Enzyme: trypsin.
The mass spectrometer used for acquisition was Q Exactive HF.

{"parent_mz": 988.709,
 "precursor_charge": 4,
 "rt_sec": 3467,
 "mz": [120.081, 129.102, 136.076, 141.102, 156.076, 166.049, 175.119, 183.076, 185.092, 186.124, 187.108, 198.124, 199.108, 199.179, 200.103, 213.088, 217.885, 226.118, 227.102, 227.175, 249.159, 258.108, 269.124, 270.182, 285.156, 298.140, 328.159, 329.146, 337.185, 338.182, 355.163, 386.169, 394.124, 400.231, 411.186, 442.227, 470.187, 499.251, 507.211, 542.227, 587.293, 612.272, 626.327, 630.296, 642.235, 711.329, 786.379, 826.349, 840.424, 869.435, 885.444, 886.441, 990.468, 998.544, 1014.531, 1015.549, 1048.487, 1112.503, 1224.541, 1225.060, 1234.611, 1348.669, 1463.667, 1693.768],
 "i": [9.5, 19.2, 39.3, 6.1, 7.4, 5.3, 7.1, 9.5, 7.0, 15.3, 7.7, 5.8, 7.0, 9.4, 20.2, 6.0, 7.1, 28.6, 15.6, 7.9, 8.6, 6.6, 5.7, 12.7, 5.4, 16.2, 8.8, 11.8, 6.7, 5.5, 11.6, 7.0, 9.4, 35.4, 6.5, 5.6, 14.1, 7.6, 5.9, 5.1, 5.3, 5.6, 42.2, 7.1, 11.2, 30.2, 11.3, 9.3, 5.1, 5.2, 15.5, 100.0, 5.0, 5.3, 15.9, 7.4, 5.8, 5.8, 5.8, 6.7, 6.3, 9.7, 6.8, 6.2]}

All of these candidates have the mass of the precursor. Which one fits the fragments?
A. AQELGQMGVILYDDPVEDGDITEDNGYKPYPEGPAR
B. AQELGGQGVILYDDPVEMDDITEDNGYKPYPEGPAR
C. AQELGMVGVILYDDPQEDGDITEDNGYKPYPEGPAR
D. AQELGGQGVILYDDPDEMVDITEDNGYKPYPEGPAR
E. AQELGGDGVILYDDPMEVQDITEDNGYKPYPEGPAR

The answer is C. b and y ion matches: 13 for A, 14 for B, 18 for C, 14 for D and 13 for E.

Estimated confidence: firm
Fragment annotation:
y(1): 175.119
y(4): 400.231
y(6): 626.327
y(8): 886.441
y(9): 1014.531
y(11): 1234.611
y(12): 1348.669
y(13): 1463.667
y(15): 1693.768
y(22)++: 1224.541
b(2): 200.103
b(3): 329.146
b(4): 442.227
b(5): 499.251
b(6): 630.296
b(8): 786.379
b(9): 885.444
b(10): 998.544
b(2)-NH3: 183.076
b(6)-H2O: 612.272
int. DP-CO: 185.092
int. PQ-CO: 198.124
int. PE-CO: 199.108
int. IL-CO: 199.179
int. DP: 213.088
int. PQ: 226.118
int. PE: 227.102
int. IL: 227.175
int. QE: 258.108
int. GVI: 270.182
int. PQE: 355.163
int. YDD: 394.124
int. DPQE: 470.187
int. LYDD: 507.211
int. PQEDGD: 642.235
imm(Y): 136.076